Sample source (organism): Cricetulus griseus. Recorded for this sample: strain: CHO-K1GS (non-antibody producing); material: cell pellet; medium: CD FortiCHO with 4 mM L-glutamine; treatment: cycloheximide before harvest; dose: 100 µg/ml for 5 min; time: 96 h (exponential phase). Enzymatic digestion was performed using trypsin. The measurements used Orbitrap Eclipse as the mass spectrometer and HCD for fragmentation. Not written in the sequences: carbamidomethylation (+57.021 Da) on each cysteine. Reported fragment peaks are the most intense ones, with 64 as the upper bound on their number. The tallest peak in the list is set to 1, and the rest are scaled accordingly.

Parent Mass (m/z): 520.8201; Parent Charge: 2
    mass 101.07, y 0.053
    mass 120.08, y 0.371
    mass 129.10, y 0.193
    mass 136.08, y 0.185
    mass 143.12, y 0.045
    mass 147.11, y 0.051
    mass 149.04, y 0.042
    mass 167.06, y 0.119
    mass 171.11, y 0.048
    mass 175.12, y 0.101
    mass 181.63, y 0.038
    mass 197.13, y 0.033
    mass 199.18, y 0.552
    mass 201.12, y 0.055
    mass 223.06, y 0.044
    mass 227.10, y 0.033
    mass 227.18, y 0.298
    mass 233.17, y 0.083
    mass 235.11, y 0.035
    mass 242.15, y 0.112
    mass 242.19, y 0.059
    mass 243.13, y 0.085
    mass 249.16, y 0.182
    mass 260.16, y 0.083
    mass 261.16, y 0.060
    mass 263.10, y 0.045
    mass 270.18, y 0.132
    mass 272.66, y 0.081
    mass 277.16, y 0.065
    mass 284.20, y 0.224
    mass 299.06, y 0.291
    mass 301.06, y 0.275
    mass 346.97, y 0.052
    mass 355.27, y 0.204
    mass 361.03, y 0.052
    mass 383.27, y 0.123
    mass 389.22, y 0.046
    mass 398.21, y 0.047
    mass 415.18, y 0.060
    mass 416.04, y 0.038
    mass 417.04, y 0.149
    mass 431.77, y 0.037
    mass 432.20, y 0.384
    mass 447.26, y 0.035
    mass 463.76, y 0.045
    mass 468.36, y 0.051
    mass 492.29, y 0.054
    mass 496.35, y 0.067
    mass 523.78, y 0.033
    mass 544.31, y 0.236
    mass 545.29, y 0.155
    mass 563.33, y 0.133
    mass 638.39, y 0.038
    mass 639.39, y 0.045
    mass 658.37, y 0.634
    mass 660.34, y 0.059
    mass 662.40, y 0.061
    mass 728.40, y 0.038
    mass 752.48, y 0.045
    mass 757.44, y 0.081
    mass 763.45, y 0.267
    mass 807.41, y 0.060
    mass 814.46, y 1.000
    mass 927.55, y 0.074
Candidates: {"LLGVLIPCR": 0.99}
Modifications: only the fixed ones; Monoisotopic mass: 1039.6212 Da; Cleavages seen: 7 of 8
Fragment assignments:
int(LG-CO): 143.12
int(LG): 171.11
y1: 175.12
a2: 199.18
b2: 227.18
int(LGV): 270.18
b3: 284.20
b4: 383.27
y3-NH3: 415.18
y3: 432.20
a5: 468.36
b5: 496.35
y4: 545.29
y5: 658.37
y6: 757.44
y7: 814.46
y8: 927.55
Probable co-eluting peptide: LKIPEGLFDPSNVK, charge 3, m/z 519.63; its peaks: y1 147.11, b2 242.19, b3 355.27, y4 447.26, y5 544.31, b6 638.39